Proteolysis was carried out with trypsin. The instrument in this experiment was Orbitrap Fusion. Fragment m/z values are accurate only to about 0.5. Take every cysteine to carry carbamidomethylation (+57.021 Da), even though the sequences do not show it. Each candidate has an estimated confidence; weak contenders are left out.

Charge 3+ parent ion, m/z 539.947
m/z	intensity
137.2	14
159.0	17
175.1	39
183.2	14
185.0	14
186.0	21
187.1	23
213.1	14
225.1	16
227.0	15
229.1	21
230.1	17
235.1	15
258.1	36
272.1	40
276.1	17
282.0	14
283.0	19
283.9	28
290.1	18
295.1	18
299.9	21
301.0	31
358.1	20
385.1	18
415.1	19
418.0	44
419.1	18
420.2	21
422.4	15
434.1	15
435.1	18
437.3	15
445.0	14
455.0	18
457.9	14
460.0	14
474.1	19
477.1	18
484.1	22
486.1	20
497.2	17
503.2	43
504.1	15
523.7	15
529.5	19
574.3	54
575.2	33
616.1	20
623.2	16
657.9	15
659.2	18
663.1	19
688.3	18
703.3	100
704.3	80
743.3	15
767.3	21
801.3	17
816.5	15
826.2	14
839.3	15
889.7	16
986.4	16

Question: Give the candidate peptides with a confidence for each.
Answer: ANMTGVDLIEANLTR, 0.99

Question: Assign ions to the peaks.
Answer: 175.1 y1 +R; 276.1 y2 +T; 503.2 y4 +NL; 574.3 y5 +A; 703.3 y6 +E; 816.5 y7 +I; 186.0 b2 +AN; 258.1 y2-H2O; 504.1 y4 13C

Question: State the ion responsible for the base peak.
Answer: The ion observed at m/z 703.3 is y6. It represents the last 6 residues (EANLTR), charge 1+.